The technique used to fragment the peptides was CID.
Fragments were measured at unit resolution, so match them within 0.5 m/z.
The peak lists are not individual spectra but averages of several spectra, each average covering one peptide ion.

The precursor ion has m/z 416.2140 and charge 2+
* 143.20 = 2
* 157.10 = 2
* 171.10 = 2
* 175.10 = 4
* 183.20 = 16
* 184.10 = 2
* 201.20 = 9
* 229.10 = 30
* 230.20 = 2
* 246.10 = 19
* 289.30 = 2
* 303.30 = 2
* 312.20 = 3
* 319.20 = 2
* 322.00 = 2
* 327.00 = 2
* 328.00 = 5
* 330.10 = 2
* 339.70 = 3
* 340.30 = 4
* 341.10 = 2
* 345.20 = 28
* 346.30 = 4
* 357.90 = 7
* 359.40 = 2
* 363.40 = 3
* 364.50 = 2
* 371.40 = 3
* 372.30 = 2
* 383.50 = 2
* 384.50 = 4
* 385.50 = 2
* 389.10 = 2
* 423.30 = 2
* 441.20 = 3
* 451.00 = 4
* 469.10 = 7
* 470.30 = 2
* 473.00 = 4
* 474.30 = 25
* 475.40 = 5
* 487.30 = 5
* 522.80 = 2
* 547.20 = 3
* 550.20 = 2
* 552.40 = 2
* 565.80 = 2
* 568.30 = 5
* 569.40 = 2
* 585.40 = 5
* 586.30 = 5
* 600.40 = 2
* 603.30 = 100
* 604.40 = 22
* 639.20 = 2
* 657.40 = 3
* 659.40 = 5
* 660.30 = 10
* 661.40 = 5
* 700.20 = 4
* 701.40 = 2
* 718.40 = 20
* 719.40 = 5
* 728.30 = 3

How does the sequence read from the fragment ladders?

The neutral mass is 830.413 Da for the 2+ precursor at m/z 416.2140.

y series, C-terminal residue first, counted from water plus a proton (19.018):
y1 175.10: +156.08 = R
y2 246.10: +71.00 = A
y3 345.20: +99.10 = V
y4 474.30: +129.10 = E
y5 603.30: +129.00 = E
y6 718.40: +115.10 = D
Mass difference, last y ion to MH+: 113.02 = L/I

Start at 1.007 (a proton) and follow the b series from the N-terminus:
b2 229.10: +228.09 = a mass that would fit D + L/I, or E + V, or M + P, or N + N
b4 487.30: +258.20 = maybe E + E
b6 657.40: +170.10 = a mass that would fit A + V, or G + L/I
Final b -> MH+ less water: 156.01 = R

The match is the peptide LDEEVAR. Its calculated mass is 830.413 Da. Telling L from I takes more than these masses.

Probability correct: 99%
What each peak is: y1-18 at 157.10, y1 at 175.10, a2 at 201.20, b2 at 229.10, y2 at 246.10, y3 at 345.20, b4-18 at 469.10, b4-18 iso1 at 470.30, y4 at 474.30, y4 iso1 at 475.40, b4 at 487.30, b5-18 at 568.30, b5-18 iso1 at 569.40, y5 at 603.30, y5 iso1 at 604.40, b6-18 at 639.20, b6 at 657.40, y6 at 718.40, y6 iso1 at 719.40